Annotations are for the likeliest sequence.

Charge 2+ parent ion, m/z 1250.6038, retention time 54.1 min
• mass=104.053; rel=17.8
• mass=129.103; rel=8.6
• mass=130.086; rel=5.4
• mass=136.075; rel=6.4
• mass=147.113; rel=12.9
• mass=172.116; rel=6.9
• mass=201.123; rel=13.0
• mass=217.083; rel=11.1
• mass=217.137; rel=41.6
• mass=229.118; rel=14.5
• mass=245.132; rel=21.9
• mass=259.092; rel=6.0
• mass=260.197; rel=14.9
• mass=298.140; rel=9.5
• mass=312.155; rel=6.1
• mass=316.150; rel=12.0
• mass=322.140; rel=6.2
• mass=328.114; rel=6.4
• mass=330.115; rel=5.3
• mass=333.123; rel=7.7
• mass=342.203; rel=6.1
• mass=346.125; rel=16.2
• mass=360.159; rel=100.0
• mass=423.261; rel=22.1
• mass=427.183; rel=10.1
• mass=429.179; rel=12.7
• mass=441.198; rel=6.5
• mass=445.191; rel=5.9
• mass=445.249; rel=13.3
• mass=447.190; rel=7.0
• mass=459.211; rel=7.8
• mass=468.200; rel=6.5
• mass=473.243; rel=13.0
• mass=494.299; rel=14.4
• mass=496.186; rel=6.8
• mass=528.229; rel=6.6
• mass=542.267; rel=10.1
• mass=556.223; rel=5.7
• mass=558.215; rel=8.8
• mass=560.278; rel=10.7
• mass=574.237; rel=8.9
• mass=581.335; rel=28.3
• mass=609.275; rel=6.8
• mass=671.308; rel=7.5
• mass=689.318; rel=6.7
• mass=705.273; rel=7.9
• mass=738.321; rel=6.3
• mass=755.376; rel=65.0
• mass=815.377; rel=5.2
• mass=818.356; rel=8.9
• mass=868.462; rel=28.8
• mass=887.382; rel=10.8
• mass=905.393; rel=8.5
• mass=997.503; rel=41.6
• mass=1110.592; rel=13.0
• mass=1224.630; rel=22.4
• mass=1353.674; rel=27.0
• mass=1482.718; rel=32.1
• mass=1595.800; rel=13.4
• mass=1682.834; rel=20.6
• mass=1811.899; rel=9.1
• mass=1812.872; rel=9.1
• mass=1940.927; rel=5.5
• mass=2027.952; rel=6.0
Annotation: 147.11 [y(1)] | 260.20 [y(2)] | 423.26 [y(3)] | 494.30 [y(4)] | 581.34 [y(5)] | 755.38 [y(6)] | 868.46 [y(7)] | 997.50 [y(8)] | 1110.59 [y(9)] | 1224.63 [y(10)] | 1353.67 [y(11)] | 1482.72 [y(12)] | 1595.80 [y(13)] | 1682.83 [y(14)] | 1940.93 [y(16)] | 2027.95 [y(17)] | 245.13 [b(2)] | 360.16 [b(3)] | 473.24 [b(4)] | 560.28 [b(5)] | 689.32 [b(6)] | 818.36 [b(7)] | 905.39 [b(8)] | 129.10 [y(1)-H2O] | 130.09 [y(1)-NH3] | 542.27 [b(5)-H2O] | 671.31 [b(6)-H2O] | 887.38 [b(8)-H2O] | 217.14 [a(2)] | 445.25 [a(4)] | 201.12 [internal LS] | 217.08 [internal SE] | 229.12 [internal ID] | 259.09 [internal EE] | 298.14 [internal DLS-H2O] | 316.15 [internal DLS] | 322.14 [internal SAY] | 328.11 [internal SEE-H2O] | 333.12 [internal C(pam)SA] | 342.20 [internal IDL] | 346.13 [internal SEE] | 445.19 [internal DLSE] | 459.21 [internal LSEE] | 496.19 [internal C(pam)SAY] | 104.05 [imm. M] | 136.08 [imm. Y]
What it could be:
1. MIDLSEESLEENIEIC(pam)SAYLK: almost certain
Intensity explained: 85%; Backbone bonds with an ion: 19 of 20; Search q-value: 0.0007; Observed mass: 2499.193 Da; Order not fixed by the main ion series: M1-I2

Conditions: The sample was digested using trypsin. MS instrument: Q Exactive.